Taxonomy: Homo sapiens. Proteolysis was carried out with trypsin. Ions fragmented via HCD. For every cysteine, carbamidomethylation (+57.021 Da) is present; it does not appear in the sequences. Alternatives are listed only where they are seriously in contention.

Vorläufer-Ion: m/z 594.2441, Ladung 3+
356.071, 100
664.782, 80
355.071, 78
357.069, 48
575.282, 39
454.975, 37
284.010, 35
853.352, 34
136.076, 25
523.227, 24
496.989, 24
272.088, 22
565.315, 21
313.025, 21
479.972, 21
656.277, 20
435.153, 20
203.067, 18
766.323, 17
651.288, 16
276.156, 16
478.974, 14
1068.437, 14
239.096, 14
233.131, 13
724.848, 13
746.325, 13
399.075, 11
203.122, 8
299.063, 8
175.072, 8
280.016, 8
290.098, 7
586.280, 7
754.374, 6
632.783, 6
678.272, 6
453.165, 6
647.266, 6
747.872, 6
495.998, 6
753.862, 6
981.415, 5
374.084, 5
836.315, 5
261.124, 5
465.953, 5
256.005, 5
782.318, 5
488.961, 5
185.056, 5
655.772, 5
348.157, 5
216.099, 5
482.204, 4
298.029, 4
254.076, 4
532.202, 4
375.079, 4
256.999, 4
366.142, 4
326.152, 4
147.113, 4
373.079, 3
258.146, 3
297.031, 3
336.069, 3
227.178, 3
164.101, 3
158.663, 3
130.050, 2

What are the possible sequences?
DSSYPYSQSDQSM(ox)NR
Conf.: 0.99

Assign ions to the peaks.
523.23 -> y(4) | 651.29 -> y(5) | 326.15 -> y(5)++ | 766.32 -> y(6) | 853.35 -> y(7) | 981.42 -> y(8) | 1068.44 -> y(9) | 664.78 -> y(11)++ | 746.33 -> y(12)++ | 203.07 -> b(2) | 290.10 -> b(3) | 453.17 -> b(4) | 836.32 -> y(7)-NH3 | 482.20 -> y(8)-H2O++ | 632.78 -> y(11)-CH4SO++ | 655.77 -> y(11)-H2O++ | 656.28 -> y(11)-NH3++ | 185.06 -> b(2)-H2O | 272.09 -> b(3)-H2O | 435.15 -> b(4)-H2O | 532.20 -> b(5)-H2O | 175.07 -> a(2) | 348.16 -> internal-SYP | 678.27 -> internal-PYSQSD | 136.08 -> Imm-Y

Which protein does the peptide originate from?
BAG family molecular chaperone regulator 4 (BAG4, O95429), residues 297 to 311.

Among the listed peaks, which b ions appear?
b2, b3 and b4.

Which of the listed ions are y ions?
y4, y5, y6, y7, y8, y9, y11 and y12.

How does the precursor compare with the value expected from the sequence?
The calculated m/z is 594.2408, so the error is +5.5 ppm.